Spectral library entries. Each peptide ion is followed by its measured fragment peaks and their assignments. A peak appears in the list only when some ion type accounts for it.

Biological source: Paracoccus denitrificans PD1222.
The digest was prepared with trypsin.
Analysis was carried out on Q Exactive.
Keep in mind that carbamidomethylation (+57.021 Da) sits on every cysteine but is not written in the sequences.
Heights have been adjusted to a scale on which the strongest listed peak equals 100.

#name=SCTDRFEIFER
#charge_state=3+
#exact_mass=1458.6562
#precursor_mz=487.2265
102.056 <5> imm. E
112.088 <8> imm. R-NH3
120.081 <37> imm. F
133.044 <10> imm. C(cam)
158.093 <7> y1-NH3
175.119 <49> y1
220.076 <14> a2
248.069 <17> b2
304.161 <4> y2
451.229 <32> y3
498.767 <26> y7++
556.280 <18> y8++
564.313 <21> y4
606.805 <100> y9++
678.314 <4> y10-NH3++
686.819 <24> y10++
693.361 <7> y5
840.428 <12> y6
Match probability: 0.99